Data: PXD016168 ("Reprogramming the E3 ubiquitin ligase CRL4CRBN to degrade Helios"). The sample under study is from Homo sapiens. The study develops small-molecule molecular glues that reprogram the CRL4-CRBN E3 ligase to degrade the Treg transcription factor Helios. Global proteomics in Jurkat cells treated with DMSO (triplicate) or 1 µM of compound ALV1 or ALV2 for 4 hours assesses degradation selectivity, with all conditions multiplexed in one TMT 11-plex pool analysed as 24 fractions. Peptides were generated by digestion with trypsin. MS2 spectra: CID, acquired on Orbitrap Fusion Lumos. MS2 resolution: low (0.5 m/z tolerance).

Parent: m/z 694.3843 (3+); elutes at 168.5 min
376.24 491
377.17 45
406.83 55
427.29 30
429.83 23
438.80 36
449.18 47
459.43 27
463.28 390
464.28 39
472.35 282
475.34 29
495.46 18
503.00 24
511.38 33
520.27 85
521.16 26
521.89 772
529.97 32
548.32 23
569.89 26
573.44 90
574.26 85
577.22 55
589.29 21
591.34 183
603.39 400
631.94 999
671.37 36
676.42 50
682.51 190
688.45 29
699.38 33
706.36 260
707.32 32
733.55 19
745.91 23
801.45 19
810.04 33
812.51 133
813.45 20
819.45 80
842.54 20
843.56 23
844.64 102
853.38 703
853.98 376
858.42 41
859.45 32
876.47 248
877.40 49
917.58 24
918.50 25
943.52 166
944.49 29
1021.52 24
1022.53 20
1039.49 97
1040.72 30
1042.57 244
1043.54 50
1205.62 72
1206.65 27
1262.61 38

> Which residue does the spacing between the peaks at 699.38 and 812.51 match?
Delta = 113.13; match: leucine or isoleucine (L/I) (residue mass 113.08).

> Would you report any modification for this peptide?
Yes (a TMT 6/10/11-plex tag on the N-terminus and a TMT 6/10/11-plex tag on K15).

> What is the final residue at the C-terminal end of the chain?
That is lysine (K).

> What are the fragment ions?
376.24  y(1)
377.17  y(1) iso1
438.80  y(6)++
463.28  y(2)
464.28  y(2) iso1
472.35  b(7)++
475.34  a(3)
520.27  y(7)++
521.89  b(8)++
569.89  y(8)++
591.34  y(3)
603.39  b(9)++
631.94  b(10)++
671.37  a(5)
699.38  b(5)
706.36  y(4)
707.32  y(4) iso1
745.91  b(12)++
810.04  b(13)++
812.51  b(6)
813.45  b(6) iso1
819.45  y(5)
844.64  b(14)-H2O++
853.38  b(14)++
858.42  y(6)-H2O
876.47  y(6)
877.40  y(6) iso1
943.52  b(7)
944.49  b(7) iso1
1021.52  y(7)-H2O
1039.49  y(7)
1042.57  b(8)
1043.54  b(8) iso1
1205.62  b(9)
1206.65  b(9) iso1
1262.61  b(10)

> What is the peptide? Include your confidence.
[TMT6plex]-ADSPVLMVYGLDQSK[TMT6plex]
How sure: 99%

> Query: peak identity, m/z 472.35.
The m/z 472.35 peak is b(7)++, meaning the first 7 residues (ADSPVLM), charge 2+.

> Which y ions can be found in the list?
y1, y2, y3, y4, y5, y6, y7 and y8.

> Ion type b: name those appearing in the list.
b5, b6, b7, b8, b9, b10, b12, b13 and b14.